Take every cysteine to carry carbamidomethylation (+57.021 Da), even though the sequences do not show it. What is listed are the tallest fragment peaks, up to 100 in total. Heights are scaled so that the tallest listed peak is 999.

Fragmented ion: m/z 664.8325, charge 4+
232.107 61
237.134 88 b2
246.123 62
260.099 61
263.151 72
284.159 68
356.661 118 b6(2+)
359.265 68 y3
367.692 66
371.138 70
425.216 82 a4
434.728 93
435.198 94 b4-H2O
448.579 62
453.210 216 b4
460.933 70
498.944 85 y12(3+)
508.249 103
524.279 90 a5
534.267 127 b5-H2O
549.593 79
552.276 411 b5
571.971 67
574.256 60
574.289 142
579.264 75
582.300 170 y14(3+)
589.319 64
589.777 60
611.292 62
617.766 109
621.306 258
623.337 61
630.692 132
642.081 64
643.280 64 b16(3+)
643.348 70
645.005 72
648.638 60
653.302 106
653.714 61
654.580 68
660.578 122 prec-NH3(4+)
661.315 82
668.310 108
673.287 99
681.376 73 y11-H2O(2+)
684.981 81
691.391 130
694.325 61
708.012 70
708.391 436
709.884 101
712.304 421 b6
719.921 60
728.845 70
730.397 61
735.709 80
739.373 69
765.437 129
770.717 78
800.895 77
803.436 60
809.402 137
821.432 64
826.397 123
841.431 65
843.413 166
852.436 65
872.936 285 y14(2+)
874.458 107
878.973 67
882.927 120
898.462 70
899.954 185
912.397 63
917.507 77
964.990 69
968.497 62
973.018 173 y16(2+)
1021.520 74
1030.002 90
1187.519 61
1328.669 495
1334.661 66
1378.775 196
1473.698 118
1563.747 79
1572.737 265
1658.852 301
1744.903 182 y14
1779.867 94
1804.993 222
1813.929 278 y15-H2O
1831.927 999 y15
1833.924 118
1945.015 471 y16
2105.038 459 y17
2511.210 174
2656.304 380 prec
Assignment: HVDTVCISSYDHDNQRELKVLK
Confidence: fairly confident, 90%
Modifications: only the fixed ones; Formula: C113H182N34O38S; Explained intensity: 40%; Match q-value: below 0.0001; Protein: Xanthine-guanine phosphoribosyltransferase (gpt, P0A9M6); Residues: 54-75; Protein's organism: Escherichia coli; Measured neutral mass: 2655.301 Da

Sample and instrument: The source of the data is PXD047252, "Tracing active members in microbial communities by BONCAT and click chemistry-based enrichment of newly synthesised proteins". The study covers Saccharomyces cerevisiae and Escherichia coli str. K-12 substr. W3110. Experimental condition: extract: newly synthesised protein eluate (amino acid-blocked streptavidin beads). Digestion: trypsin. Mass spectrometer used: Bruker Daltonics timsTOF series.